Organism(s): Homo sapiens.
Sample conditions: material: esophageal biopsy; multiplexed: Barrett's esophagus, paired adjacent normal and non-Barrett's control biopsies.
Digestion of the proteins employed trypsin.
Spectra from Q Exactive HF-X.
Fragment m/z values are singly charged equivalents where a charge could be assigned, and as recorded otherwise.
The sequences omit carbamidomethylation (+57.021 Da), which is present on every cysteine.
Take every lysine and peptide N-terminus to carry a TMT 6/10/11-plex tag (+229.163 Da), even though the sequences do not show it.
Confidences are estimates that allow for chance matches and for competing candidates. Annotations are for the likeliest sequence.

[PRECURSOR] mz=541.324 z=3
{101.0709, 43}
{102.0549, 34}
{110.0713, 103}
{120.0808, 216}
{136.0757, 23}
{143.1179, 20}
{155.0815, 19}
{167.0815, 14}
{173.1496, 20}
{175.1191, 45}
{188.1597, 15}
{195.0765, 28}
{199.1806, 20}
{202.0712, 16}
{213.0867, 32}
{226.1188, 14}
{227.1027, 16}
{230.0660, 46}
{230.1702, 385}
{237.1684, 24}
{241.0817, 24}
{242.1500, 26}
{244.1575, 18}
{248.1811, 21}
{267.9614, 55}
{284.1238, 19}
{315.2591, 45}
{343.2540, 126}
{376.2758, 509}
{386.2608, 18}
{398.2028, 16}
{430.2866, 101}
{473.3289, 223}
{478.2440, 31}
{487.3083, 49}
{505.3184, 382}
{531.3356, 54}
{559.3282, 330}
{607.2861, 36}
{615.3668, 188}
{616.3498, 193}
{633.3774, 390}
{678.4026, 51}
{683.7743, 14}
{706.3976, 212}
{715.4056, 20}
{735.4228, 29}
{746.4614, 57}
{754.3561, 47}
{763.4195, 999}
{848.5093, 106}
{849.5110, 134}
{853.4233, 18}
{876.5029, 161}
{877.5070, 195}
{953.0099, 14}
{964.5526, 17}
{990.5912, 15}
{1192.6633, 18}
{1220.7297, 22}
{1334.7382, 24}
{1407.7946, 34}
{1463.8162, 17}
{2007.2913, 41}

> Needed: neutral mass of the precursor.
1620.950 Da, the result of (m/z minus 1.00728) times 3.

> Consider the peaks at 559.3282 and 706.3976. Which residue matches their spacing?
The residue matching the gap of 147.0694 is phenylalanine (F), residue mass 147.0684.

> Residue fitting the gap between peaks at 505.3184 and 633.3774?
For a gap of 128.0590, the match is glutamine (Q), with residue mass 128.0586.

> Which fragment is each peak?
376.2758  y1
505.3184  y2
633.3774  y3
746.4614  y4
343.2540  b1
430.2866  b2
559.3282  b3
706.3976  b4
763.4195  b5
876.5029  b6
487.3083  y2-H2O
244.1575  y2-H2O++
615.3668  y3-H2O
616.3498  y3-NH3
315.2591  a1
531.3356  a3
678.4026  a4
735.4228  a5
848.5093  a6
242.1500  int(IQ)
101.0709  immonium Q
102.0549  immonium E
120.0808  immonium F
230.1702  whole tag

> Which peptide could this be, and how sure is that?
LSEFGLIQEK [99%]